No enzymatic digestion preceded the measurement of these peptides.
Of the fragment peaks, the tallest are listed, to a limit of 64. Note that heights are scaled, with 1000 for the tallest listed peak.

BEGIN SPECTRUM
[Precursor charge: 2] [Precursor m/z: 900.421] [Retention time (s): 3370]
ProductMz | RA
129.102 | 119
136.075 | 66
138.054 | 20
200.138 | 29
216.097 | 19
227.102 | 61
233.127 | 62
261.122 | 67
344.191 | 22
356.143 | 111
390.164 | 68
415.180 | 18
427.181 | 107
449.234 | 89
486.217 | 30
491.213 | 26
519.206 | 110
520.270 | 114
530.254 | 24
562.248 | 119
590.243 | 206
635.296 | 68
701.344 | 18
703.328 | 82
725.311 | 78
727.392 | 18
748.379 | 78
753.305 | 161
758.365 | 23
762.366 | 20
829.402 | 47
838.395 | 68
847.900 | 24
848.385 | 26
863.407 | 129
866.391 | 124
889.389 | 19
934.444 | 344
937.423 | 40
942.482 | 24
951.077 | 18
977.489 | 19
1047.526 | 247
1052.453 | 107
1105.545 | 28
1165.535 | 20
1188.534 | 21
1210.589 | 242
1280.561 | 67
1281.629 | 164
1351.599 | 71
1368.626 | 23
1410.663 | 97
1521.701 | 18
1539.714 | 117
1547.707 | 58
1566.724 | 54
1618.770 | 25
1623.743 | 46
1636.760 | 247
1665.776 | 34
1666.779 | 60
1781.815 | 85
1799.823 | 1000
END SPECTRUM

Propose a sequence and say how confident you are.
YPEEAYIADLDAKSGAS (0.99)

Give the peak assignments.
136.075  Y immonium
200.138  int. AK
216.097  y3-H2O
227.102  int. PE
233.127  a2
261.122  b2
344.191  int. AKSG
356.143  int. PEE
390.164  b3
415.180  int. ADLD
427.181  int. PEEA
449.234  y5
491.213  a4
519.206  b4
520.270  y6
562.248  a5
590.243  b5
635.296  y7
703.328  int. PEEAYI
725.311  a6
748.379  y8
753.305  b6
838.395  a7
847.900  b16++
848.385  b7-H2O
863.407  y9
866.391  b7
934.444  y10
937.423  b8
1047.526  y11
1052.453  b9
1165.535  b10
1210.589  y12
1280.561  b11
1281.629  y13
1351.599  b12
1410.663  y14
1521.701  y15-H2O
1539.714  y15
1566.724  b14
1623.743  b15
1636.760  y16
1799.823  precursor

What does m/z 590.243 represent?
The peak at m/z 590.243 is the ion b5, which here means the first 5 residues (YPEEA), charge 1+.

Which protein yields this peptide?
ATP-citrate synthase (ACLY, Q32PF2), residues 247 to 263.

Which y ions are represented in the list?
y5, y6, y7, y8, y9, y10, y11, y12, y13, y14, y15 and y16.